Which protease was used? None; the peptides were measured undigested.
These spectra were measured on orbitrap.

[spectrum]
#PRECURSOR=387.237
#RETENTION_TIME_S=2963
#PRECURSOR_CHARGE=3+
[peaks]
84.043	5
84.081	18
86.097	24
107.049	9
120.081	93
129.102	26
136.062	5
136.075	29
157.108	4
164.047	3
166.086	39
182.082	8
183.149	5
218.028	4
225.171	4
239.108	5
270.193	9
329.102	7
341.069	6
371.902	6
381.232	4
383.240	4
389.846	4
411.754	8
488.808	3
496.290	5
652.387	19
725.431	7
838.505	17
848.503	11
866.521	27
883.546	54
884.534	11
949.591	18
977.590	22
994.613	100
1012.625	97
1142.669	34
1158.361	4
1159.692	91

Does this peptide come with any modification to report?
None.

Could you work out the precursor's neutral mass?
The calculation (m/z − 1.00728) × 3 returns 1158.689 Da.

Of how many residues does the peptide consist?
It has 9 residues.

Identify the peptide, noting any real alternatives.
{"RLPERITKF": 0.85, "RLPERLTKF": 0.10}
The sequence fits with Ile and with Leu.

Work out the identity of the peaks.
| m/z | ion |
|---|---|
| 166.086 | y1 |
| 270.193 | b2 |
| 496.290 | b4 |
| 652.387 | b5 |
| 383.240 | b6++ |
| 866.521 | b7 |
| 994.613 | b8 |
| 848.503 | b7-H2O |
| 977.590 | b8-NH3 |
| 488.808 | b8-H2O++ |
| 381.232 | precursor-H2O+++ |
| 1159.692 | precursor |
| 725.431 | internal-PERITK |
| 84.081 | K-NH3 immonium |
| 86.097 | L/I immonium |
| 120.081 | F immonium |

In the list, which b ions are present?
b2, b4, b5, b6, b7 and b8.

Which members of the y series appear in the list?
y1.

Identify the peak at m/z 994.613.
The identity of the m/z 994.613 peak is b8: the first 8 residues (RLPERITK), charge 1+.

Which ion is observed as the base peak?
m/z 994.613 corresponds to b8, i.e. the first 8 residues (RLPERITK), charge 1+.